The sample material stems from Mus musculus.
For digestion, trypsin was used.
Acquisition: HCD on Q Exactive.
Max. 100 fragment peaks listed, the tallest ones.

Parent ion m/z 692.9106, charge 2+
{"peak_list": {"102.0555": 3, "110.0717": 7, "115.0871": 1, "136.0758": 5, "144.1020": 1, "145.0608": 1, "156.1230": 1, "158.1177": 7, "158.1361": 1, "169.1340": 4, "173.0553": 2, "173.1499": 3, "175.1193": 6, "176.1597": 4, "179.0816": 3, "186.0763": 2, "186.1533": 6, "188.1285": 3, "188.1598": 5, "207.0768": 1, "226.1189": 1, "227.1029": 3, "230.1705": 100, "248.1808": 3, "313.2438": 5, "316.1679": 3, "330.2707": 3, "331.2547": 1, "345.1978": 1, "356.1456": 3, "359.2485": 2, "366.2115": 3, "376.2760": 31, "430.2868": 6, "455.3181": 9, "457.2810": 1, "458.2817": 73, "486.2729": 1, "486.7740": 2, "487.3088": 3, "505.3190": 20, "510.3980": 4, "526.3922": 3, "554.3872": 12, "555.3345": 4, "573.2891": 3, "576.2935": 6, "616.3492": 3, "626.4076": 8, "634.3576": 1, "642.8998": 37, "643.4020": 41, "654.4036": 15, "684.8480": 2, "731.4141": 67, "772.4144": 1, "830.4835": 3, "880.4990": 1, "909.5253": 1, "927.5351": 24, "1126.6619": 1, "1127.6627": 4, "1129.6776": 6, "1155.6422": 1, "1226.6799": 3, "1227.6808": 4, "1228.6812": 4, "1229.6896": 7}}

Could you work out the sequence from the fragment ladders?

Precursor m/z = 692.9106, charge = 2+, neutral mass = 1383.807 Da.

With water plus a proton (19.018) as the starting point, the y ladder from the C-terminus reads:
y1 376.2760: +357.2582 = K(+229.16)
y2 505.3190: +129.0430 = E
y3 634.3576: +129.0386 = E
y4 731.4141: +97.0565 = P
y5 830.4835: +99.0694 = V
y6 927.5351: +97.0516 = P
From the last y ion to the intact peptide (MH+): 457.28 = perhaps D + L/I, or E + V, after taking off the terminal +229.16 (order unknown)

b-ion ladder, read starting at the N-terminus, from a single proton (1.007):
b ion 458.2817: +457.2744 = perhaps D + L/I, or E + V, or M + P, after taking off the terminal +229.16 (order unknown)
b ion 555.3345: +97.0528 = P
b ion 654.4036: +99.0691 = V
b ion 880.4990: +226.0954 = perhaps E + P (order unknown)
From the last b ion to the whole peptide (MH+, less water): 486.30 = perhaps E + K(+229.16) (order unknown)

Together the steps give (457.2744 Da)PVPEEK(tmt), with each open stretch written as its mass.

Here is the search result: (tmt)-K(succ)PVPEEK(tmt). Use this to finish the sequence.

457.2744 Da is (tmt)-K(succ), whose residues add up to 457.274.
The peptide's calculated mass is 1383.802 Da.

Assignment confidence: 0.90
Explained peaks: 102.0555 (immonium E), 227.1029 (int PE), 230.1705 (whole tag), 356.1456 (int PEE), 359.2485 (y1-NH3+), 366.2115 (y4++), 376.2760 (y1+), 430.2868 (a1+), 458.2817 (b1+), 487.3088 (y2-H2O+), 505.3190 (y2+), 555.3345 (b2+), 616.3492 (y3-H2O+), 626.4076 (a3+), 634.3576 (y3+), 654.4036 (b3+), 731.4141 (y4+), 830.4835 (y5+), 880.4990 (b5+), 909.5253 (y6-H2O+), 927.5351 (y6+)